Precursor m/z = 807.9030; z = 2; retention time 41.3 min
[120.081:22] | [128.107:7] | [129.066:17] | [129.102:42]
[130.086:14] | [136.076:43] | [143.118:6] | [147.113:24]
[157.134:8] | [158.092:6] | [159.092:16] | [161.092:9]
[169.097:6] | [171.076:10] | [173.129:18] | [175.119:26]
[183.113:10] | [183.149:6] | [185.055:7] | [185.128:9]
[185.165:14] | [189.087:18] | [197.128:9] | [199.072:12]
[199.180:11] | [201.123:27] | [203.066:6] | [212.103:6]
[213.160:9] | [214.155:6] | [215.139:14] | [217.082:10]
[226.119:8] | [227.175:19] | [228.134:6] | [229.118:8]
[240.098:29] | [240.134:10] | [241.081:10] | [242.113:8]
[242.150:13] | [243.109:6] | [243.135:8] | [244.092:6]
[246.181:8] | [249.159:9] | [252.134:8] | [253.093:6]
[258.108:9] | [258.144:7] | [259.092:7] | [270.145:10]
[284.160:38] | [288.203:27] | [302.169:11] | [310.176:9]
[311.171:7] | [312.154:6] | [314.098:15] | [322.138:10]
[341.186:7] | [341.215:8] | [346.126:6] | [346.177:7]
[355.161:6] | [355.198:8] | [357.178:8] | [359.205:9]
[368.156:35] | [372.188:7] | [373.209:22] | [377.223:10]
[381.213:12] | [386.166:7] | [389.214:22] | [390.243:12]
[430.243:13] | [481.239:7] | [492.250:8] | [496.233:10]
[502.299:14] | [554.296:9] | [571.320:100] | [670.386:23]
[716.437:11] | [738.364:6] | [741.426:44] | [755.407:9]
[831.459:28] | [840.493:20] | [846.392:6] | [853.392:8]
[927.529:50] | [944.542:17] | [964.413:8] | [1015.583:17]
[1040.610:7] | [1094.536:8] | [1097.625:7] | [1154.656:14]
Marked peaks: 158.092 is y1-NH3 | 175.119 is y1 | 185.055 is b2-H2O | 203.066 is b2 | 228.134 is internal-GGL | 240.134 is internal-GLS-H2O | 244.092 is internal-EGG | 258.144 is internal-GLS | 288.203 is y2 | 314.098 is b3-H2O | 346.126 is internal-SEE | 357.178 is internal-EGGL | 554.296 is y5-NH3 | 571.320 is y5 | 670.386 is y6 | 741.426 is y7 | 840.493 is y8 | 927.529 is y9 | 1040.610 is y10 | 1097.625 is y11 | 1154.656 is y12
Candidate peptides:
- DSEEGGLSVAVPGEIR (almost certain)
Monoisotopic mass: 1613.7897 Da
Matched intensity: 29%
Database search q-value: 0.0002
Protein match: Glutathione hydrolase 1 proenzyme (Ggt1, Q60928)

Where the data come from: Sample origin: Mus musculus. Sample details: material: kidney mitochondrial membranes; genotype: wild type; health: healthy; time: age 4-5 weeks. Proteolytic enzyme: trypsin. Spectra were acquired by HCD fragmentation; the instrument was Q Exactive HF.